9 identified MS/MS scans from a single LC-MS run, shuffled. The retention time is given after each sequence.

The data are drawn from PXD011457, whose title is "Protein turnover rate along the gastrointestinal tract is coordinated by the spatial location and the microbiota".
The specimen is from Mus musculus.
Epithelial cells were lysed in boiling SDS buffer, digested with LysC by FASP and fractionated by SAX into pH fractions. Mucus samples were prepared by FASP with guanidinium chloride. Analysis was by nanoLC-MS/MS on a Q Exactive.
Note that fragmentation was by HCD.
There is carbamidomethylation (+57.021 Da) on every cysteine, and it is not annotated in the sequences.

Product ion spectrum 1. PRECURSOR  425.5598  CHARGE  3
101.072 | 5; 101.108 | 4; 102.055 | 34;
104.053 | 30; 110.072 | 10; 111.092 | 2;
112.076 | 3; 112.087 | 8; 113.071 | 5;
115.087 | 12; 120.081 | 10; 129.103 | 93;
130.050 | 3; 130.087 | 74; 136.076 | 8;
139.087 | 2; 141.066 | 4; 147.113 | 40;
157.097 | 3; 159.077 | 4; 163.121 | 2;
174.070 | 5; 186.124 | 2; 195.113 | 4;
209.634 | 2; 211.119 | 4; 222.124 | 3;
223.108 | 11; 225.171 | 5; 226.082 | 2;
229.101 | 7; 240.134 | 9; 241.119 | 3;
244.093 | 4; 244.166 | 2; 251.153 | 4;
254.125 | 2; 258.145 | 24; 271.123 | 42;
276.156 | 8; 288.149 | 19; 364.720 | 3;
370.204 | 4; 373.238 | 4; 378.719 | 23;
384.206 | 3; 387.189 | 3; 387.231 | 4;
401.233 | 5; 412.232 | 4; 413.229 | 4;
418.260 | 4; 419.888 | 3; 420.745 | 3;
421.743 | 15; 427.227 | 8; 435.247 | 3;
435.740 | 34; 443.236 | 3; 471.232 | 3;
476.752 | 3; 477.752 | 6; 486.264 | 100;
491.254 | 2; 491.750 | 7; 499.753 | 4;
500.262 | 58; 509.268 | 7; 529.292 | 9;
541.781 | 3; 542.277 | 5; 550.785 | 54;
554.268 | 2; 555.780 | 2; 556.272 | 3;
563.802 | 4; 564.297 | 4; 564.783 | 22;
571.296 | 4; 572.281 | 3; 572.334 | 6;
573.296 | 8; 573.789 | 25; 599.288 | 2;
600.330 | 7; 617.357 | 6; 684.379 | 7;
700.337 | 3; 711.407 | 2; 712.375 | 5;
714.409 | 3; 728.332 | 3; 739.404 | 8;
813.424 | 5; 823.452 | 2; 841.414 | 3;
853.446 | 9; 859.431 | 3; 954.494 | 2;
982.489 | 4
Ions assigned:
147.113,y1 +K
276.156,y2 +E
288.149,b2 +MR
401.233,b3 +I
529.292,b4 +Q
600.330,b5 +A
378.719,b6^2 +R
435.740,b7^2 +N
500.262,b8^2 +E
564.783,b9^2 +E
129.103,y1-H2O
130.087,y1-NH3
258.145,y2-H2O
387.189,y3-H2O
563.802,y9-NH3^2
271.123,b2-NH3
384.206,b3-NH3
739.404,b6-NH3
370.204,b6-NH3^2
853.446,b7-NH3
427.227,b7-NH3^2
982.489,b8-NH3
491.254,b8-H2O^2
491.750,b8-NH3^2
555.780,b9-H2O^2
556.272,b9-NH3^2
373.238,a3
572.334,a5
419.888,prec-NH3^3
226.082,internal NE-H2O
244.093,internal NE
471.232,internal ARNE
101.072,imm. Q
101.108,imm. K
102.055,imm. E
104.053,imm. M
112.087,imm. R-NH3
Top candidate: MRIQARNEEK (99%)
Recorded at 9.3 min

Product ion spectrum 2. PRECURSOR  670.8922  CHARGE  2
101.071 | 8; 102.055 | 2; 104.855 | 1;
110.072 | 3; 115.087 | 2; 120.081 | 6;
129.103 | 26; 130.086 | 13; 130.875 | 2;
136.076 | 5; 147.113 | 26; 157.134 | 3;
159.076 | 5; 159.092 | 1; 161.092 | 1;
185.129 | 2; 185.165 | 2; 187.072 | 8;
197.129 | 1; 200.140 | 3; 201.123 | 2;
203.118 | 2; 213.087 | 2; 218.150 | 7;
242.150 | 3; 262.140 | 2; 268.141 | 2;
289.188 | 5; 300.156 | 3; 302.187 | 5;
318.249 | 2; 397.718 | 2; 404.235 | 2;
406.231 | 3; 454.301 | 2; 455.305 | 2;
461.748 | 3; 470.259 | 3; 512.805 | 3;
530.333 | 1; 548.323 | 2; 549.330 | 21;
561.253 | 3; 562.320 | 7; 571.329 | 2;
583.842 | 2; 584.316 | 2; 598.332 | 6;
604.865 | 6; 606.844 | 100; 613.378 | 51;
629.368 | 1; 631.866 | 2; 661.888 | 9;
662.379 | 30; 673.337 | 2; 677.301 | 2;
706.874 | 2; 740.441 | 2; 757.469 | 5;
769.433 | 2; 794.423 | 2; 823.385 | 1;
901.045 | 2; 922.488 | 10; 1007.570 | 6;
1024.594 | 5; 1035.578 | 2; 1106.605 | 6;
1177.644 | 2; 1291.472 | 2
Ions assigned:
147.113,y1 +K
218.150,y2 +A
289.188,y3 +A
530.333,y5 +QI
757.469,y7 +AR
613.378,y11^2
187.072,b2 +DA
300.156,b3 +L
584.316,b5 +QR
406.231,b7^2 +AR
470.259,b8^2 +Q
562.320,b10^2 +IA
129.103,y1-H2O
130.086,y1-NH3
200.140,y2-H2O
201.123,y2-NH3
740.441,y7-NH3
1024.594,y9-NH3
512.805,y9-NH3^2
604.865,y11-NH3^2
794.423,b7-NH3
397.718,b7-NH3^2
922.488,b8-NH3
461.748,b8-NH3^2
1035.578,b9-NH3
1106.605,b10-NH3
1177.644,b11-NH3
159.076,a2
661.888,prec-H2O^2
662.379,prec-NH3^2
157.134,internal AL-CO
185.129,internal AL
242.150,internal LQ
101.071,imm. Q
Top candidate: DALQRARQIAAK (99%)
Recorded at 44.5 min

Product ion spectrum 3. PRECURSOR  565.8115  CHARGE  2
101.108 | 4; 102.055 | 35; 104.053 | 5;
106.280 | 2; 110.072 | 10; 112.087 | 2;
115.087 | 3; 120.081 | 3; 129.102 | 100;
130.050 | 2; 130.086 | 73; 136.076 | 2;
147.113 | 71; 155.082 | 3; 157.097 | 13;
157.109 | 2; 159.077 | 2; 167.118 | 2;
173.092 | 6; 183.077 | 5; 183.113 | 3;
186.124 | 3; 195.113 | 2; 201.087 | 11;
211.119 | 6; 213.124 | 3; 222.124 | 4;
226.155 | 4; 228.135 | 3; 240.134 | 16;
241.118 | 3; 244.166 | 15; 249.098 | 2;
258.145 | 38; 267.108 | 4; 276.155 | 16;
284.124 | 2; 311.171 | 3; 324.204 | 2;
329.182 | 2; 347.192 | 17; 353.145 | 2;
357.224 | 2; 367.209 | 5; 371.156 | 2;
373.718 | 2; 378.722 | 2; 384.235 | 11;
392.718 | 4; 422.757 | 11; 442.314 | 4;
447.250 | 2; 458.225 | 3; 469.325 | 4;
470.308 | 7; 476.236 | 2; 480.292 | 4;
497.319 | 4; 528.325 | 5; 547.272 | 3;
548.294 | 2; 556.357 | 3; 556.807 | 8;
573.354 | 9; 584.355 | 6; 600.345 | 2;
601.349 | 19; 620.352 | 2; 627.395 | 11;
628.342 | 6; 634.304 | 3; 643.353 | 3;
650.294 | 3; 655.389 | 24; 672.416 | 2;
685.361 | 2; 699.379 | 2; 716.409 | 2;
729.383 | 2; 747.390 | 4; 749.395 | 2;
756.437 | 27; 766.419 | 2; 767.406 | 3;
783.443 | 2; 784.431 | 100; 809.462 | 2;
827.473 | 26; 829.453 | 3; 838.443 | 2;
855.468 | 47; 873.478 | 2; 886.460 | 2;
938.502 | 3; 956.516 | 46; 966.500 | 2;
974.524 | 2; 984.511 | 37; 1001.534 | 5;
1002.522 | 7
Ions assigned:
147.113,y1 +K
276.155,y2 +E
347.192,y3 +A
476.236,y4 +E
547.272,y5 +A
634.304,y6 +S
747.390,y7 +L
974.524,y9 +AR
157.097,b2 +GV
228.135,b3 +A
384.235,b4 +R
497.319,b5 +L
584.355,b6 +S
655.389,b7 +A
784.431,b8 +E
392.718,b8^2
855.468,b9 +A
984.511,b10 +E
130.086,y1-NH3
258.145,y2-H2O
329.182,y3-H2O
458.225,y4-H2O
729.383,y7-H2O
886.460,y8-NH3
956.516,y9-H2O
367.209,b4-NH3
480.292,b5-NH3
766.419,b8-H2O
767.406,b8-NH3
838.443,b9-NH3
966.500,b10-H2O
129.102,a2
469.325,a5
556.357,a6
627.395,a7
756.437,a8
827.473,a9
556.807,prec-H2O^2
159.077,internal SA
173.092,internal AE-CO
183.077,internal AE-H2O
201.087,internal AE
357.224,internal RLS
101.108,imm. K
102.055,imm. E
112.087,imm. R-NH3
Top candidate: GVARLSAEAEK (99%)
Recorded at 18.3 min

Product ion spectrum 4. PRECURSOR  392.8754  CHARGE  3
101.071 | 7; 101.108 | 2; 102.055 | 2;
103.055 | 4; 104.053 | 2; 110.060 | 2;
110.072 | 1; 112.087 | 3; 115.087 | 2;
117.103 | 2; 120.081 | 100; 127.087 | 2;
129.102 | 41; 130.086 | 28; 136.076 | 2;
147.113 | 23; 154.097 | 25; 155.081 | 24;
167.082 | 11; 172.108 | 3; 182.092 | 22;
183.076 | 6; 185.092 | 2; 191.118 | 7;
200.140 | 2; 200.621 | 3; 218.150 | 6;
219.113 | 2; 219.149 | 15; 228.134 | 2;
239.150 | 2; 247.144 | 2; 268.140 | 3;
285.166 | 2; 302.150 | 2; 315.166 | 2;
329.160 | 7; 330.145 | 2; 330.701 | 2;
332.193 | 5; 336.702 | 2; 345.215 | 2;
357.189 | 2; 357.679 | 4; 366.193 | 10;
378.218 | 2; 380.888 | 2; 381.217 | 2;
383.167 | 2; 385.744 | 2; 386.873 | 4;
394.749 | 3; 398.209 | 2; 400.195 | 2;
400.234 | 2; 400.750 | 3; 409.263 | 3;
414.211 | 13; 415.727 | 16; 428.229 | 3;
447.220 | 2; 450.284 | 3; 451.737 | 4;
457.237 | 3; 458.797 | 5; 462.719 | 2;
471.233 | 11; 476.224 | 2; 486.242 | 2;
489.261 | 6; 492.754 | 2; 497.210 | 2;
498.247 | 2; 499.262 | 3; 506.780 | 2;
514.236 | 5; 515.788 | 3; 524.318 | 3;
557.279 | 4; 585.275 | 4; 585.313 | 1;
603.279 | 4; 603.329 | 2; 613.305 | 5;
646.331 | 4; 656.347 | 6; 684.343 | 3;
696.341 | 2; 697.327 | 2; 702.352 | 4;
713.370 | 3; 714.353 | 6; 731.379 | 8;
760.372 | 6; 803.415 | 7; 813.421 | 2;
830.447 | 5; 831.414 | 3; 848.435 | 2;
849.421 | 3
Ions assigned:
147.113,y1 +K
218.150,y2 +A
332.193,y3 +N
447.220,y4 +D
731.379,y6 +QR
366.193,y6^2
830.447,y7 +V
415.727,y7^2
489.261,y8^2 +F
129.102,y1-H2O
130.086,y1-NH3
200.140,y2-H2O
315.166,y3-NH3
585.313,y5-H2O
714.353,y6-NH3
357.679,y6-NH3^2
813.421,y7-NH3
182.092,b2-H2O
183.076,b2-NH3
329.160,b3-H2O
330.145,b3-NH3
428.229,b4-H2O
713.370,b6-NH3
357.189,b6-NH3^2
414.211,b7-H2O^2
471.233,b8-H2O^2
101.071,a1
172.108,a2
386.873,prec-H2O^3
191.118,internal AF-CO
219.113,internal AF
219.149,internal FV-CO
228.134,internal VQ
247.144,internal FV
285.166,internal QR
400.195,internal QRD
499.262,internal VQRD
514.236,internal QRDN
101.108,imm. K
112.087,imm. R-NH3
120.081,imm. F
Top candidate: QAFVQRDNAK (99%)
Recorded at 10.6 min

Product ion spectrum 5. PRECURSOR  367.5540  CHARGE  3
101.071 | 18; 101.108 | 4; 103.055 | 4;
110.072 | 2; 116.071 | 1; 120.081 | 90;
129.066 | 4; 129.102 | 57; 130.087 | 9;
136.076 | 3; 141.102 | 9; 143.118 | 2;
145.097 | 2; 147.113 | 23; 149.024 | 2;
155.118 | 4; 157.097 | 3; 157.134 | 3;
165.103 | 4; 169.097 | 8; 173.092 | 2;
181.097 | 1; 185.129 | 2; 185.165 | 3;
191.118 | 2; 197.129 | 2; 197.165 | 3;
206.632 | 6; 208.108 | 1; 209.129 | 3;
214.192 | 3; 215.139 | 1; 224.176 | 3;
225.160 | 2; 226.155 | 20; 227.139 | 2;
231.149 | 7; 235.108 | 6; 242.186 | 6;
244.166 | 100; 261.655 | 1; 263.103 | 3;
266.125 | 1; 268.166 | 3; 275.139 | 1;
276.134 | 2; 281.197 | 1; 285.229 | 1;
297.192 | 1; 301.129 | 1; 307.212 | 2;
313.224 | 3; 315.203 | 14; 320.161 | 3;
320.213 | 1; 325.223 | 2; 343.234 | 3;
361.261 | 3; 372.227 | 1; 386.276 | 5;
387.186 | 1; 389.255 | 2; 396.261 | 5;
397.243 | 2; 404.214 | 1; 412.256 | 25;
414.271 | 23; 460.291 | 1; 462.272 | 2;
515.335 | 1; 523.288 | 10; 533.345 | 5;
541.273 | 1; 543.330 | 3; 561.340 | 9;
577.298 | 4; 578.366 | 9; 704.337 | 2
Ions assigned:
147.113,y1 +K
244.166,y2 +P
315.203,y3 +A
412.256,y4 +P
206.632,y4^2
242.186,b2 +KL
343.234,b3 +T
414.271,b4 +A
561.340,b5 +F
129.102,y1-H2O
130.087,y1-NH3
226.155,y2-H2O
227.139,y2-NH3
297.192,y3-H2O
523.288,y5-NH3
224.176,b2-H2O
225.160,b2-NH3
325.223,b3-H2O
396.261,b4-H2O
397.243,b4-NH3
543.330,b5-H2O
101.108,a1
214.192,a2
386.276,a4
533.345,a5
141.102,internal PA-CO
145.097,internal TA-CO
169.097,internal PA
173.092,internal TA
197.129,internal LT-H2O
215.139,internal LT
276.134,internal FQ
320.161,internal TAF
101.071,imm. Q
120.081,imm. F
Top candidate: KLTAFQPAPK (99%)
Recorded at 30.7 min

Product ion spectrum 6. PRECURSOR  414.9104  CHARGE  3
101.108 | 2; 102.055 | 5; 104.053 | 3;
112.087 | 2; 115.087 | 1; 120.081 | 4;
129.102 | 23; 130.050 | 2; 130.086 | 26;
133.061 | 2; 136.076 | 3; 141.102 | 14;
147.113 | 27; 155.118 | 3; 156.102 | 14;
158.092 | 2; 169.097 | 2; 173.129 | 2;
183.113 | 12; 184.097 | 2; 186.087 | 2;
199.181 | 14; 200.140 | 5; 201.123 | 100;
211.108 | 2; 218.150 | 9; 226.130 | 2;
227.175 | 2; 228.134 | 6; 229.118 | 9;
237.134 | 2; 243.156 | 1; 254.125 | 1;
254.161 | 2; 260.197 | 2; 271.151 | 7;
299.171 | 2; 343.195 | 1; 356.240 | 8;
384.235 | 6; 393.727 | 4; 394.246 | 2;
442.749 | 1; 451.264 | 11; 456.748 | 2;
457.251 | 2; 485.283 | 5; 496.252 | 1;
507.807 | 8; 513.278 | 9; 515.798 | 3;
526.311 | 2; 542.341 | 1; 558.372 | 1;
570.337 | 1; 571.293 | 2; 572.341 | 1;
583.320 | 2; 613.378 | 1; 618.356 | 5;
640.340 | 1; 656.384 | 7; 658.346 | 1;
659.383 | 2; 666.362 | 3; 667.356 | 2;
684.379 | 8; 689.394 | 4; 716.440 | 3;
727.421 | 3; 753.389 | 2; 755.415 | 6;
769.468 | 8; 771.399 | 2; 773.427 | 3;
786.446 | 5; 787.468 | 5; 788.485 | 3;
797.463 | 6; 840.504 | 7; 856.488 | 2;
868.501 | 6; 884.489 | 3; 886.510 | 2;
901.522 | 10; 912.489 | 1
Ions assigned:
147.113,y1 +K
218.150,y2 +A
716.440,y7
394.246,y8^2 +A
901.522,y9 +N
451.264,y9^2
507.807,y10^2 +I
229.118,b2 +DI
912.489,b9
456.748,b9^2
129.102,y1-H2O
130.086,y1-NH3
200.140,y2-H2O
769.468,y8-H2O
884.489,y9-NH3
442.749,y9-NH3^2
211.108,b2-H2O
201.123,a2
158.092,internal NA-CO
186.087,internal NA
199.181,internal II-CO
227.175,internal II
228.134,internal IN
299.171,internal INA
343.195,internal ASLA
101.108,imm. K
112.087,imm. R-NH3
457.251,b9^2+i
Top candidate: DIINAARASLAK (99%)
Recorded at 77.6 min

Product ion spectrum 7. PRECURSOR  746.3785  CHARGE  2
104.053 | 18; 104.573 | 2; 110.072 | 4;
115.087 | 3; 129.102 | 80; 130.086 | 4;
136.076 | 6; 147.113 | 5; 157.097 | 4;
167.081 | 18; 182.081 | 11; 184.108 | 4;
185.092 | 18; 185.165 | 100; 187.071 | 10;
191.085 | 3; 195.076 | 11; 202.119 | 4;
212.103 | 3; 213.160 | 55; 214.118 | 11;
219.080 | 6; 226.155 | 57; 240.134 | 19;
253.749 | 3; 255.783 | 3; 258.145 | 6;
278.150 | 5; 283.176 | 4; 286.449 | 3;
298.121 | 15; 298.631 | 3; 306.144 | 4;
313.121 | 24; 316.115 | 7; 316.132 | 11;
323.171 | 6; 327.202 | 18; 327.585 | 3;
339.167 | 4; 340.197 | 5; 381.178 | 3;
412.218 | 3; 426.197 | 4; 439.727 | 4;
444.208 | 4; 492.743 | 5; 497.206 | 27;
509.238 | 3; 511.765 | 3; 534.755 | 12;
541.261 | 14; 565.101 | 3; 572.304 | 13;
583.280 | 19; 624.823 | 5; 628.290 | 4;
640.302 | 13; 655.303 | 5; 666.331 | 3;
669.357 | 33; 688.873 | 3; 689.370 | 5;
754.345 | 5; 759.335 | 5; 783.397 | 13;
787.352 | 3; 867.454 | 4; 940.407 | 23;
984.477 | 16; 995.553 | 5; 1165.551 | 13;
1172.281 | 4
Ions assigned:
182.081,y1 +Y
313.121,y2 +M
497.206,y4 +PS
754.345,y6 +EK
940.407,y8 +GE
534.755,y9^2 +K
1165.551,y10 +P
583.280,y10^2
640.302,y11^2 +N
213.160,b2 +IV
327.202,b3 +N
867.454,b8
995.553,b9 +K
185.165,a2
157.097,internal PS-CO
167.081,internal PS-H2O
184.108,internal NP-CO
185.092,internal PS
187.071,internal GE
191.085,internal SM-CO
212.103,internal NP
214.118,internal VN
219.080,internal SM
226.155,internal PK
240.134,internal EK-H2O
258.145,internal EK
283.176,internal PKG
298.121,internal PSM-H2O
316.115,internal GEE
316.132,internal PSM
340.197,internal NPK
412.218,internal PKGE
444.208,internal KGEE
541.261,internal PKGEE
669.357,internal PKGEEK
104.053,imm. M
136.076,imm. Y
Top candidate: IVNPKGEEKPSMY (99%)
Recorded at 39.9 min

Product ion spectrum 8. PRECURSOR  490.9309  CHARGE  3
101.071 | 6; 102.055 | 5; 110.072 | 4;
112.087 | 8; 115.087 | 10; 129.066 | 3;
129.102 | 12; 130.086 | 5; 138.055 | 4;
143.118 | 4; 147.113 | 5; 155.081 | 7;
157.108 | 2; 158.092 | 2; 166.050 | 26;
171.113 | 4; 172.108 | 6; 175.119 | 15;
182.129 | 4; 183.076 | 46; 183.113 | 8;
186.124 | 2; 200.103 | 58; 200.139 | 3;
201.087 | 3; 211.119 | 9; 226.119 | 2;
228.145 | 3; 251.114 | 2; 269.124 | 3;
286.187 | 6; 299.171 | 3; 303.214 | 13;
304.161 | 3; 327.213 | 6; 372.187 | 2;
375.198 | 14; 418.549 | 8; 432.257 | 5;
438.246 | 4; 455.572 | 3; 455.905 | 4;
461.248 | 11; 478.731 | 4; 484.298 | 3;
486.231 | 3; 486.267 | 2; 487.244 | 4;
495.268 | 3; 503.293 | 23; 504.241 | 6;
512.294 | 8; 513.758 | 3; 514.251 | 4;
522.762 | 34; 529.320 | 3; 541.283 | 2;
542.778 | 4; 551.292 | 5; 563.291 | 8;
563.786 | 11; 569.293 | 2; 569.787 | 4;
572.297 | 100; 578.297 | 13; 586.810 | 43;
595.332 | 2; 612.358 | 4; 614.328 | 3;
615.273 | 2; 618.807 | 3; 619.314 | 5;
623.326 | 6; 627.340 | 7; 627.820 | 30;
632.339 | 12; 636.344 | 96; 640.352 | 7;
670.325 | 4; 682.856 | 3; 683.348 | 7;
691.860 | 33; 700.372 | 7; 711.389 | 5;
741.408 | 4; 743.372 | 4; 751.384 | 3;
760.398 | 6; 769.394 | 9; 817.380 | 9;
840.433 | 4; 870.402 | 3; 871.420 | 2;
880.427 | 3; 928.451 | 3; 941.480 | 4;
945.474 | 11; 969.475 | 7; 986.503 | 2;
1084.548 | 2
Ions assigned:
147.113,y1 +K
303.214,y2 +R
432.257,y3 +E
503.293,y4 +A
632.339,y5 +E
760.398,y6 +Q
945.474,y8 +GQ
551.292,y9^2 +R
586.810,y10^2 +A
636.344,y11^2 +V
700.372,y12^2 +Q
200.103,b2 +AQ
299.171,b3 +V
711.389,b7
129.102,y1-H2O
130.086,y1-NH3
286.187,y2-NH3
486.267,y4-NH3
614.328,y5-H2O
743.372,y6-NH3
372.187,y6-NH3^2
871.420,y7-NH3
928.451,y8-NH3
1084.548,y9-NH3
542.778,y9-NH3^2
578.297,y10-NH3^2
627.340,y11-H2O^2
691.860,y12-NH3^2
183.076,b2-NH3
172.108,a2
143.118,internal VA-CO
171.113,internal VA
201.087,internal EA
228.145,internal AR
327.213,internal VAR
486.231,internal EAER
101.071,imm. Q
102.055,imm. E
112.087,imm. R-NH3
Top candidate: AQVARGQQEAERK (99%)
Recorded at 5.9 min

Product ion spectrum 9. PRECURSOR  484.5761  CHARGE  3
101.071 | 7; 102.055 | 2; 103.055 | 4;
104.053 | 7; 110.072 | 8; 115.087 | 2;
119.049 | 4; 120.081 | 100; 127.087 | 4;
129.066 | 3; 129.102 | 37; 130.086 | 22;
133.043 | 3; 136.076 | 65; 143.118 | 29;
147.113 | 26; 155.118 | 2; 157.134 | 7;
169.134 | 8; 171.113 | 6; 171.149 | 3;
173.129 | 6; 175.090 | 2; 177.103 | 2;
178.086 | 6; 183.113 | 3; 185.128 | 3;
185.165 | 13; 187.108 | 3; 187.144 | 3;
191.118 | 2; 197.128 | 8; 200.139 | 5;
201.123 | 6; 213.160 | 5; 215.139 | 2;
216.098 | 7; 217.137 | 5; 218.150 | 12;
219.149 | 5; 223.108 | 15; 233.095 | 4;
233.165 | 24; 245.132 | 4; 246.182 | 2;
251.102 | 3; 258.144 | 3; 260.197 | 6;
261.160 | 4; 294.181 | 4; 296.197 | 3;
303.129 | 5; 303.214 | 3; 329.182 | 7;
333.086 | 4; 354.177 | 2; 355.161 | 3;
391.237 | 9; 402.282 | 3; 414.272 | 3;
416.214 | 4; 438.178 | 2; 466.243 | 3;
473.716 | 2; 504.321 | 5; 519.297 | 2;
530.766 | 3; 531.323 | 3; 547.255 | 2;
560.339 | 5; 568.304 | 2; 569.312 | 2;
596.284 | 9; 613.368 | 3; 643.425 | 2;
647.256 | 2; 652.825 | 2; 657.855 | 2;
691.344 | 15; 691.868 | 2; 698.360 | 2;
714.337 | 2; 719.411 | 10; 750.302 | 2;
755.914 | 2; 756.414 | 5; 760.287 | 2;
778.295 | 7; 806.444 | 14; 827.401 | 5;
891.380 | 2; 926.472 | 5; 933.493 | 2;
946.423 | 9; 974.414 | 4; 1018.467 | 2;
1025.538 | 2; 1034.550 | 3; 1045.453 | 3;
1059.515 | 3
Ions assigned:
147.113,y1 +K
218.150,y2 +A
414.272,y4 +PV
466.243,y8^2
530.766,y9^2 +E
354.177,y9^3
596.284,y10^2 +M
652.825,y11^2 +L
261.160,b2 +FL
129.102,y1-H2O
130.086,y1-NH3
200.139,y2-H2O
201.123,y2-NH3
233.165,a2
102.055,imm. E
104.053,imm. M
120.081,imm. F
133.043,imm. C(cam)
Top candidate: FLMECRNSPVAK (99%)
Likely also present: IVITVVEEHERK, 3+, precursor 484.61. Ions: b2 213.160, y2 303.214, y4 569.312, y5 698.360, y6 827.401, y7 926.472, y8 1025.538
Recorded at 46.8 min